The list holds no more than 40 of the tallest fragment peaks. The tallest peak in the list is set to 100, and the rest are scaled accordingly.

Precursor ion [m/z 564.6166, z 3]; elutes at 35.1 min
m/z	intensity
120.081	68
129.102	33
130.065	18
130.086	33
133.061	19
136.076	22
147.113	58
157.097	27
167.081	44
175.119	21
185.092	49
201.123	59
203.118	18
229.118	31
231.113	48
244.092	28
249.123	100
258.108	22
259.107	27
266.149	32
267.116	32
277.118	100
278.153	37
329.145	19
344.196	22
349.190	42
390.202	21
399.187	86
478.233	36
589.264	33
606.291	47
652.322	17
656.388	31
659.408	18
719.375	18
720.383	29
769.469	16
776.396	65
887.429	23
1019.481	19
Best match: EFIPSVDQGLQEAMK
Probability: 99%
Other possibilities: none close
Molecular formula: C74H118N18O25S; Monoisotopic mass: 1690.8236 Da; Precursor error: +2.6 ppm; Share of listed intensity explained: 70%; Backbone bonds with an ion: 10 of 14; Measured neutral mass: 1690.828 Da; Residues whose order the peaks leave open: E1-F2, P4-V6, D7-Q8
Fragment matches: 120.081 Imm-F, 129.102 y(1)-18, 130.086 y(1)-17, 147.113 y(1), 157.097 PS-28 internal, 167.081 PS-18 internal, 185.092 PS internal, 244.092 DQ internal, 249.123 a(2), 258.108 QE internal, 259.107 b(2)-18, 277.118 b(2), 278.153 y(2), 329.145 QEA internal, 349.190 y(3), 390.202 b(3), 399.187 PSVD internal, 478.233 y(4), 589.264 y(5)-17, 606.291 y(5), 719.375 y(6), 776.396 y(7), 887.429 y(8)-17, 1019.481 y(9)

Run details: The sample was digested using trypsin. Acquisition: HCD on Q Exactive.